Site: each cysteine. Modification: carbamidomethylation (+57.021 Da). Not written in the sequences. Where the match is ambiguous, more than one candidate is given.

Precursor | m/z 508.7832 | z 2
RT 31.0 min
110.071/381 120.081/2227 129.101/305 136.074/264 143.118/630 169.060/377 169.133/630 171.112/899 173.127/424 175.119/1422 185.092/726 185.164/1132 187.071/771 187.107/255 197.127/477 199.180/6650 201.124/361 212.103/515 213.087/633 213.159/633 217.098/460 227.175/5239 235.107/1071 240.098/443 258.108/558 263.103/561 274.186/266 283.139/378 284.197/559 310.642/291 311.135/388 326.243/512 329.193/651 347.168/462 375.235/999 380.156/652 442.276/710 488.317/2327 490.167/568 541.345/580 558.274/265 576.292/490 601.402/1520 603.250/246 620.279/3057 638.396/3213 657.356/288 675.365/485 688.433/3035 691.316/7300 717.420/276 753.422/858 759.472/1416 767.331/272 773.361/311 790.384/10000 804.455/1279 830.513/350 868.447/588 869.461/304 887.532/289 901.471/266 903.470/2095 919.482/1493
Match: EGAASILTVR (90%)
Formula: C43H77N13O15 | Calculated mass: 1015.5662 Da | Intensity explained: 18% | Bond coverage: 9 of 9 | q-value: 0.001 | Protein: Collagen alpha-1(VII) chain (COL7A1, A0AAA9TK71) | Protein positions: 580-589 | Organism: Bos taurus
Fragment ions: 169.060 is b2-H2O | 175.119 is y1 | 187.071 is b2 | 240.098 is b3-H2O | 258.108 is b3 | 274.186 is y2 | 311.135 is b4-H2O | 375.235 is y3 | 488.317 is y4 | 601.402 is y5 | 688.433 is y6 | 759.472 is y7 | 830.513 is y8 | 887.532 is y9
Further peaks fit a co-eluting peptide: FDDPVLGPR [z=2] - 263.103 is b2 | 329.193 is y3 | 442.276 is y4 | 541.345 is y5 | 638.396 is y6 | 753.422 is y7 | 868.447 is y8

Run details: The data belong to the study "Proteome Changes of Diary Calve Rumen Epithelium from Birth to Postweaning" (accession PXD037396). The sample was prepared from Bos taurus. The sample was digested using trypsin. The instrument in this experiment was Q Exactive HF; ions were fragmented by HCD.